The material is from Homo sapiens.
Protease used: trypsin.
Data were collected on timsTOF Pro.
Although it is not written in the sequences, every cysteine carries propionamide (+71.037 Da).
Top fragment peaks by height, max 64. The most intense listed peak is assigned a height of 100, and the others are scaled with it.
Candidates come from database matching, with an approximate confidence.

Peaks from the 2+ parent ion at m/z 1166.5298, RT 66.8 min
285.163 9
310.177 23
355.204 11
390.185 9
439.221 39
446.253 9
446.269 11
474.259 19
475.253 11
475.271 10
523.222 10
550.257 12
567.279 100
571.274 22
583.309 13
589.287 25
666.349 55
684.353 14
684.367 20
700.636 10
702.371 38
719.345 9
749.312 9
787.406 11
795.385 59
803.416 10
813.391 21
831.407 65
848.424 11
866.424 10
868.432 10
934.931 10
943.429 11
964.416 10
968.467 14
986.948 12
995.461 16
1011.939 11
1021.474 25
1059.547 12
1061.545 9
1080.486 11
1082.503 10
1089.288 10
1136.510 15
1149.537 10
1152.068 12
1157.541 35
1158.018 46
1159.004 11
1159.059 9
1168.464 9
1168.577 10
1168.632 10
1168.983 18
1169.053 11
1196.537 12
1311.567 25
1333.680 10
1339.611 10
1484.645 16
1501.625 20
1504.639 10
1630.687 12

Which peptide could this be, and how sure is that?
#1 TATSLDLEW(kyn)DNSEAEVQEYK, 90%

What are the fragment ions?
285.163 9 unknown
310.177 23 y2
355.204 11 unknown
390.185 9 unknown
439.221 39 y3
446.253 9 unknown
446.269 11 unknown
474.259 19 b5
475.253 11 unknown
475.271 10 unknown
523.222 10 unknown
550.257 12 y4-NH3
567.279 100 y4
571.274 22 b6-H2O
583.309 13 unknown
589.287 25 b6
666.349 55 y5
684.353 14 b7-H2O
684.367 20 unknown
700.636 10 unknown
702.371 38 b7
719.345 9 unknown
749.312 9 unknown
787.406 11 unknown
795.385 59 y6
803.416 10 a8
813.391 21 b8-H2O
831.407 65 b8
848.424 11 y7-H2O
866.424 10 y7
868.432 10 unknown
934.931 10 unknown
943.429 11 unknown
964.416 10 unknown
968.467 14 unknown
986.948 12 unknown
995.461 16 y8
1011.939 11 unknown
1021.474 25 b9
1059.547 12 unknown
1061.545 9 unknown
1080.486 11 y18(2+)
1082.503 10 y9
1089.288 10 unknown
1136.510 15 b10
1149.537 10 unknown
1152.068 12 unknown
1157.541 35 parent-H2O(2+)
1158.018 46 parent-NH3(2+)
1159.004 11 unknown
1159.059 9 unknown
1168.464 9 unknown
1168.577 10 unknown
1168.632 10 unknown
1168.983 18 unknown
1169.053 11 unknown
1196.537 12 y10
1311.567 25 y11
1333.680 10 unknown
1339.611 10 unknown
1484.645 16 y12-NH3
1501.625 20 y12
1504.639 10 unknown
1630.687 12 y13

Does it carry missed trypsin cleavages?
No missed sites.

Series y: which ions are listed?
y2, y3, y4, y5, y6, y7, y8, y9, y10, y11, y12, y13 and y18.